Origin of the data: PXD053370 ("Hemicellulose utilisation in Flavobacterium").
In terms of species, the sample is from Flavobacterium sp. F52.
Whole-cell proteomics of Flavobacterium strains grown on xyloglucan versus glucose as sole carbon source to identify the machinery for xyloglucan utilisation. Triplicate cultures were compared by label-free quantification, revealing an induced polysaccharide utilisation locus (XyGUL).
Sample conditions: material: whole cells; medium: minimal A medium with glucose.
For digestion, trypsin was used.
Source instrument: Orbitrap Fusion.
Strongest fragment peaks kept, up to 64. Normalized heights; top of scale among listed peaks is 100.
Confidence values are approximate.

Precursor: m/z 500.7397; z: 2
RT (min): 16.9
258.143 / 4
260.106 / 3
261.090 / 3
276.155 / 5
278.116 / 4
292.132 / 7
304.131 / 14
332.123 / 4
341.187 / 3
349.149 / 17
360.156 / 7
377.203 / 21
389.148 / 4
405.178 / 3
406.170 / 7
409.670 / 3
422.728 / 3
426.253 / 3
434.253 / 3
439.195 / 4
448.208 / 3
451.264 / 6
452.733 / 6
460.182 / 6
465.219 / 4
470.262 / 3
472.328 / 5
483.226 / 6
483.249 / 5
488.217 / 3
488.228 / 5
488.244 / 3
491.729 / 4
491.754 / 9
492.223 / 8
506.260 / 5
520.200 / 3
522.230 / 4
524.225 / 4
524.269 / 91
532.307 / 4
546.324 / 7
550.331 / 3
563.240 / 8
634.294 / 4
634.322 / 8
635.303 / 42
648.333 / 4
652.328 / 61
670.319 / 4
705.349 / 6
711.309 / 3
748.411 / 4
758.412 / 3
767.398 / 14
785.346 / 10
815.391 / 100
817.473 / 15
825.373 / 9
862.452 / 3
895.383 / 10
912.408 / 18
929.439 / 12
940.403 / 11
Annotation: y2 (276.155); y3 (377.203); y4 (524.269); y5 (652.328); y6 (815.391); y7 (929.439); y7^2+ (465.219); b3 (349.149); y2-18 (258.143); y4-18 (506.260); y5-18 (634.322); y5-17 (635.303); y7-17 (912.408); b3-17 (332.123); b4-17 (460.182); p-18^2+ (491.729); p-17^2+ (492.223); int(NYQ) (406.170); int(YQF) (439.195)
Top candidate: ANYQFTEK
Probability correct: 0.99
Runners-up: none found
Formula: C45H65N11O15
Calculated monoisotopic mass: 999.4662 Da
Precursor mass error: -1.3 ppm
Intensity explained: 63%